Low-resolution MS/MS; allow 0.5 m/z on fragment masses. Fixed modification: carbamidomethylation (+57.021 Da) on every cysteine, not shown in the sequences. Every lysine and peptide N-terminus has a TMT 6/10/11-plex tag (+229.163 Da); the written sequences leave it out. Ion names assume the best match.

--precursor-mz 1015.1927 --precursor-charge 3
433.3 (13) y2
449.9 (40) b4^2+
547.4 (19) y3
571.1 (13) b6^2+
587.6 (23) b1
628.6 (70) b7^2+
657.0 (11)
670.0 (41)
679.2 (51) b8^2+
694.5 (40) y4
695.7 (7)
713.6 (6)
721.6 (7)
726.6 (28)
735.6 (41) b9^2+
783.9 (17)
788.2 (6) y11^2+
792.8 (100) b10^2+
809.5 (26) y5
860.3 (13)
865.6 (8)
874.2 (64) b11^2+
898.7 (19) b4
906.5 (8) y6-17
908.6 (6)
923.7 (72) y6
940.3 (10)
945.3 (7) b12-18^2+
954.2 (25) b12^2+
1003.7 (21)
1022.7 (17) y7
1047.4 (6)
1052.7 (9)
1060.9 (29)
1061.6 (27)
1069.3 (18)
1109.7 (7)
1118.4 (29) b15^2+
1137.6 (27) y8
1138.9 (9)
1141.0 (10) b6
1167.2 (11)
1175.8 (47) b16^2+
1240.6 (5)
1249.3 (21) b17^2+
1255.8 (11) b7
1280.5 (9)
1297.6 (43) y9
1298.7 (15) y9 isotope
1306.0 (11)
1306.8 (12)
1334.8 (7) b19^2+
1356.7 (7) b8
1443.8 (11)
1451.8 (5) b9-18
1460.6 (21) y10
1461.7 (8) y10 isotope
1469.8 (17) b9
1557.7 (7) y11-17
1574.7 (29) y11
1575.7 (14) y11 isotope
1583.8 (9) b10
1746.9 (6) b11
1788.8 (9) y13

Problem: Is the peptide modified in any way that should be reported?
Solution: Nope.

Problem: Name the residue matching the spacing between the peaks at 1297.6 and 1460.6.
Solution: The separation is 163.0, consistent with tyrosine (Y) at residue mass 163.1.

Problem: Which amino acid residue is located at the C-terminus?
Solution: Lysine, K.

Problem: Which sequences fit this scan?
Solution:
  KPVDIEDTINYCDVNDFNGK, 99%

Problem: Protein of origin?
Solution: Endoplasmic oxidoreductin-1 (ERO1, Q03103), residues 155 to 174.

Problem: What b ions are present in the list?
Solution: b1, b4, b6, b7, b8, b9, b10, b11, b12, b15, b16, b17 and b19.

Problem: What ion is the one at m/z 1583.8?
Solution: The m/z 1583.8 peak is b10, meaning the first 10 residues (KPVDIEDTIN), charge 1+.

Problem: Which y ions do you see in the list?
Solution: y2, y3, y4, y5, y6, y7, y8, y9, y10, y11 and y13.